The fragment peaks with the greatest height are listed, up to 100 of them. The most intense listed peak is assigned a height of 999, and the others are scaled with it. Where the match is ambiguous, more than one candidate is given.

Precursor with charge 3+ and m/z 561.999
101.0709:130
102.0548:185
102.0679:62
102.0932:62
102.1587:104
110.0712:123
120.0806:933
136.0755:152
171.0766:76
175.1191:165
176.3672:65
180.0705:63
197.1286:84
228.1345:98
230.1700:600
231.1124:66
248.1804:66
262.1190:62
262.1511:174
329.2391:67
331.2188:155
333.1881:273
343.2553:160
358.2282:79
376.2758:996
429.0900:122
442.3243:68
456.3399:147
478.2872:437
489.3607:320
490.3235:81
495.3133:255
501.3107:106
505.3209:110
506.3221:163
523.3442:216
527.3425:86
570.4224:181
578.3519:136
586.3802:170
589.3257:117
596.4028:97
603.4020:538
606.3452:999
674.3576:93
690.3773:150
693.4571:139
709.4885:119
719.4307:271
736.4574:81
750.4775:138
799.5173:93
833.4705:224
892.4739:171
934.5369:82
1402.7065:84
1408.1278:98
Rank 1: [TMT6plex]-TFQINTFNLK[TMT6plex]
ID confidence: 99%
Close rivals: n/a
PTMs: a TMT 6/10/11-plex tag on the N-terminus and a TMT 6/10/11-plex tag on K10; Explained intensity: 57%; Cleavages seen: 9 of 9; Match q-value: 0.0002
Ion assignments:
606.3452,b3
376.2758,y1
120.0806,imm. F
230.1700,intact tag
603.4020,y3
478.2872,b2
489.3607,y2
719.4307,b4
833.4705,b5
586.3802,y3-NH3
331.2188,b1
750.4775,y4
578.3519,a3
101.0709,imm. Q
589.3257,b3-NH3
228.1345,IN internal
262.1190,FN internal

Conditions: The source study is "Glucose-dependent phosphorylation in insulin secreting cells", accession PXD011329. Taxonomy: Rattus norvegicus. Sample conditions: strain: INS-1E; material: cell lysate; medium: Krebs-Ringer bicarbonate HEPES buffer; multiplexed conditions: high glucose 16.7 mM and low glucose 2.5 mM at 5, 30 and 60 min. The peptides result from digestion with trypsin. MS/MS acquired on LTQ Orbitrap Elite.